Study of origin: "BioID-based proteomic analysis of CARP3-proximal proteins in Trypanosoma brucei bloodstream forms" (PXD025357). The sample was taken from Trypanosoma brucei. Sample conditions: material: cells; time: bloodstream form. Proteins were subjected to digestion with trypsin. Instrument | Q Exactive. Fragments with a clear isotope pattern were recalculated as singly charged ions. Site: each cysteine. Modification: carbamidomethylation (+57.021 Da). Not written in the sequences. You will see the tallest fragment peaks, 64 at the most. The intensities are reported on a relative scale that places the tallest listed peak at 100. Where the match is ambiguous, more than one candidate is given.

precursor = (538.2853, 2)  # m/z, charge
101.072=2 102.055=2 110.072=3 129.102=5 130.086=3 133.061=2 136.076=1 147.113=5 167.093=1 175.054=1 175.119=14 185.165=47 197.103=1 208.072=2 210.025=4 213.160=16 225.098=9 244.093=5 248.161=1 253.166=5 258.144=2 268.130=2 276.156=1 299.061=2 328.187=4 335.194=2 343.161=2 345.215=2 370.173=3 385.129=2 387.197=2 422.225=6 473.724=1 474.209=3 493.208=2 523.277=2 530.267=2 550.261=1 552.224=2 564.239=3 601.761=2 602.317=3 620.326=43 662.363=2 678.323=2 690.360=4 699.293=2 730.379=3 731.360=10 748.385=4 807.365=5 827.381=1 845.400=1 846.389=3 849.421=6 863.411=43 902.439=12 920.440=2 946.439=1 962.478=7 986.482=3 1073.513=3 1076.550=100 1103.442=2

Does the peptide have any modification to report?
Nope.

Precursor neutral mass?
1074.556 Da. Working: subtract the proton mass 1.00728 from the m/z, then multiply by 2.

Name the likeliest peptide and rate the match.
LVDQPTSSTK
Chance of being right: 0.99

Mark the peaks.
immonium Q (101.07) | y1-H2O (129.10) | y1-NH3 (130.09) | y1 (147.11) | a2 (185.17) | b2 (213.16) | internal-DQ (244.09) | y2 (248.16) | b3 (328.19) | y3 (335.19) | internal-VDQ (343.16) | y4 (422.23) | y5 (523.28) | y6-H2O (602.32) | y6 (620.33) | y7-H2O (730.38) | y7-NH3 (731.36) | y7 (748.39) | y8-H2O (845.40) | y8-NH3 (846.39) | y8 (863.41) | y9 (962.48)

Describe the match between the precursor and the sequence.
The m/z calculates to 538.2851, so the error is +0.3 ppm.

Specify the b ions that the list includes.
b2 and b3.

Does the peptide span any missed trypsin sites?
No site was missed.

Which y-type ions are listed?
y1, y2, y3, y4, y5, y6, y7, y8 and y9.